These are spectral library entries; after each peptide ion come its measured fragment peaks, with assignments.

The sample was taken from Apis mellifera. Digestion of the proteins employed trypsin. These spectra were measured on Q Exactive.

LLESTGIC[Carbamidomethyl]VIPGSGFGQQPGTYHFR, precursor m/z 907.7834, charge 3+
110.072 44 imm. H
120.081 35 imm. F
133.043 19 imm. C(cam)
147.113 36
175.119 46 y1
185.092 39
197.129 44
199.180 175 a2
211.145 32 IP internal
227.103 38
227.175 113 b2
232.112 43 C[Carbamidomethyl]V-28 internal
235.119 55
236.103 18
242.113 50 PGS internal
244.165 19
253.129 87
254.113 106
260.104 84 C[Carbamidomethyl]V internal
272.124 33
298.176 62
310.211 75 VIP internal
311.146 22
322.187 20 y2
331.142 38 GIC[Carbamidomethyl] internal
340.189 25
356.217 19 b3
373.193 23 IC[Carbamidomethyl]V internal
397.244 38
423.296 20
430.213 49 y7-18^2
459.247 20 y3
541.334 41
579.313 206
622.308 19 y4
631.286 54
692.396 28
708.593 19
722.833 25
723.342 43
759.344 65
780.375 24 y6
805.471 18
860.408 41 y7-17
877.431 493 y7
887.475 27
974.489 36
1001.600 90
1002.603 282
1005.487 74 y8
1103.584 18
1149.548 30
1174.610 21
1175.626 46
1190.556 84
1341.772 133
1360.671 18
1394.662 27 y12
1417.720 29
1538.720 25 y14
1618.739 69 y15-17
1635.763 999 y15
1637.752 85
2296.083 82
Reliability: 99%

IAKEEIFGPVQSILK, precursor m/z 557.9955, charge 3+
110.072 206
120.081 999 imm. F
127.087 100
129.102 547 y1-18
130.086 157 y1-17
136.076 163
147.113 131 y1
155.082 105
157.133 196 a2
158.092 57
169.134 174
171.114 106
171.149 127
175.119 385
183.149 271
185.129 135 b2
185.165 155
187.143 209 y3^2
197.128 175
199.180 186
202.082 59
211.144 225
213.160 136
214.119 414
215.102 114
215.139 59
228.134 126
232.128 262
244.165 111
260.196 110 y2
285.156 130
285.228 179 a3
286.139 70
299.207 208
313.187 122
317.176 110
325.186 63 PVQ internal
327.202 61
329.190 124
394.210 54
430.239 167
460.310 61 y4
472.328 69
543.328 100
588.366 148 y5
655.318 167
684.381 58 b6
687.430 234 y6
770.344 55
771.498 64
784.474 369
785.489 78
789.443 88
841.523 269 y8
842.506 68
844.458 71
859.358 67
873.487 62
876.373 161
900.470 79
902.510 89
917.402 77
1176.643 83
1182.550 55
Reliability: 99%

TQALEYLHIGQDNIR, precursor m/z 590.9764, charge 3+
110.071 357 imm. H
119.082 258
120.081 26
129.102 98
136.076 258 imm. Y
141.102 37
147.113 34
157.133 99
166.061 130
175.119 222 y1
178.134 60
183.149 51
185.129 101
195.077 111
199.181 49
199.966 161
212.103 46 b2-18
222.094 51
223.154 158
230.113 188 b2
234.123 173
243.135 53
251.150 385
265.118 100
267.116 131
272.172 115
282.181 32
293.112 81
301.150 42 b3
314.172 84 ALE internal
338.182 46
371.167 41
394.228 72
402.245 100 y3
404.224 48
414.211 43 YLH internal
424.286 68
442.756 105
517.301 58
619.357 62
628.342 46
645.363 95
670.332 40 y11-18^2
679.341 23 y11^2
690.392 81
702.352 659 y6
720.402 92
727.377 63 y12-17^2
758.447 53
771.406 24 y13^2
787.452 165
788.448 639
793.415 23
815.435 492 y7
833.486 35
884.496 72
885.505 668
887.495 135
930.539 999
940.480 59
952.497 691 y8
1065.583 97 y9
1228.630 30 y10
1357.674 28 y11
Reliability: 99%

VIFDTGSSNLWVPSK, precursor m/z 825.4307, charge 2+
110.072 67
120.081 225 imm. F
129.102 76 y1-18
130.086 42 y1-17
147.113 123 y1
157.097 26 PS-28 internal
159.091 28 imm. W
185.092 57 PS internal
185.165 612 a2
197.128 16 VP internal
213.159 293 b2
216.133 42 y2-18
217.081 27 DT internal
234.144 178 y2
235.108 44 FD-28 internal
263.102 88 FD internal
313.188 67 y3-18
331.197 999 y3
346.138 38 GSSN internal
364.149 62 FDT internal
365.192 37
376.186 33 IFD internal
414.212 32 NLW internal
430.265 250 y4
459.218 39
543.239 18
560.269 51
600.290 36
616.345 68 y5
628.268 19
674.337 18
675.301 63
699.345 18
701.347 17
712.878 21
727.340 21
728.333 17
744.364 53
746.342 20
788.429 87
799.496 19
804.348 49
822.358 66
827.396 20
845.405 59
861.376 16
925.405 17
930.493 44 y8
935.442 17
942.429 23
960.437 65
990.423 17
991.407 18
1008.436 40
1017.525 56 y9
1074.561 102 y10
1075.550 49
1089.498 18
1090.472 20
1107.491 49
1175.601 86 y11
1290.617 74 y12
1437.689 82 y13
1438.674 43
Reliability: 99%